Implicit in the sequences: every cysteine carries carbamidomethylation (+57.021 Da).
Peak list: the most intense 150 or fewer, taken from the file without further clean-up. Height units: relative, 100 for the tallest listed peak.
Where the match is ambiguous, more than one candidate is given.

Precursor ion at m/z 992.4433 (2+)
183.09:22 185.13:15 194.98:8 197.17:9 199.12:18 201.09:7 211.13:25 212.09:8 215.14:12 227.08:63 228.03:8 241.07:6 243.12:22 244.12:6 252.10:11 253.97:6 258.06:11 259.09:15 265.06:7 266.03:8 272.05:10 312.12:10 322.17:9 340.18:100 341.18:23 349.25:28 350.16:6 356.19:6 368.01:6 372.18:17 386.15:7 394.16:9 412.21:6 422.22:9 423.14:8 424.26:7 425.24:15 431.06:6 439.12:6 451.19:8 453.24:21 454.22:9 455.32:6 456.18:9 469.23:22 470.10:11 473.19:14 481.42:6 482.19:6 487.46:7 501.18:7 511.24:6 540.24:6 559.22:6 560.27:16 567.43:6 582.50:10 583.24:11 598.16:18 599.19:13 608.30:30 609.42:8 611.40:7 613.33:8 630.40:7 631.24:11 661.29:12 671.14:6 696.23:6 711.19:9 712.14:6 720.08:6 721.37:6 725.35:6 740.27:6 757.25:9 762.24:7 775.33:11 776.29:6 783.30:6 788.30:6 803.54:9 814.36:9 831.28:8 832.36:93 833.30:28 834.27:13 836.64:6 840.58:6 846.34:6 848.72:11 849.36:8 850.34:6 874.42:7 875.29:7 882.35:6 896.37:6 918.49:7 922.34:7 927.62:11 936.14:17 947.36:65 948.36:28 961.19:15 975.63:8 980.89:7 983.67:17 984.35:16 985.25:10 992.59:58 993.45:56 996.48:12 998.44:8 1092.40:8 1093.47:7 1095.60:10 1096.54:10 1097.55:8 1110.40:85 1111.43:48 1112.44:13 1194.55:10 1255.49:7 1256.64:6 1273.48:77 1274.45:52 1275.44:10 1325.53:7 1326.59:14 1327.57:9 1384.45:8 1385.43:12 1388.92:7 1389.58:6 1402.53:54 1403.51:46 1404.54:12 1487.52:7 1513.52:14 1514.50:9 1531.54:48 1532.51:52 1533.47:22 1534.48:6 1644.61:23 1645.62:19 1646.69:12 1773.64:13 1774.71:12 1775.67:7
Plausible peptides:
1. LPEIEEYYDGNTSSNSR(+10) | confident
Molecular formula: C77[13C]6H124N18[15N]4O34
Theoretical neutral mass: 1982.8733 Da
Intensity explained: 50%
Cleavages seen: 16 of 16
Protein: ATP-dependent RNA helicase DDX50 (DDX50, Q9BQ39)
Taxon: Homo sapiens
Measured neutral mass: 1982.872 Da
Order not fixed by the main ion series: none
Interpreted peaks: 183.09 a2; 185.13 y1; 211.13 b2; 272.05 y2; 312.12 a3; 322.17 b3-H2O; 340.18 b3; 386.15 y3; 425.24 a4; 453.24 b4; 456.18 y4-NH3; 473.19 y4; 560.27 y5; 661.29 y6; 711.19 b6; 757.25 y7-H2O or y13-H2O(2+); 775.33 y7; 776.29 y7 13C; 814.36 y8-H2O; 832.36 y8; 833.30 y8 13C; 846.34 a7; 874.42 b7; 936.14 y16(2+); 947.36 y9; 948.36 y9 13C; 983.67 p-H2O(2+); 1092.40 y10-H2O; 1110.40 y10; 1111.43 y10 13C; 1255.49 y11-H2O; 1256.64 y11-H2O 13C; 1273.48 y11; 1274.45 y11 13C; 1402.53 y12; 1403.51 y12 13C; 1513.52 y13-H2O; 1514.50 y13-H2O 13C; 1531.54 y13; 1532.51 y13 13C; 1644.61 y14; 1645.62 y14 13C; 1773.64 y15; 1774.71 y15 13C

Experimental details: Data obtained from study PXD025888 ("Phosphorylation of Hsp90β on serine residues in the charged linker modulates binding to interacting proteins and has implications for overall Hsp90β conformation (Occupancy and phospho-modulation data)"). Sample source (organism): Homo sapiens. Source instrument: Orbitrap Fusion. Low-resolution MS/MS; allow 0.5 m/z on fragment masses.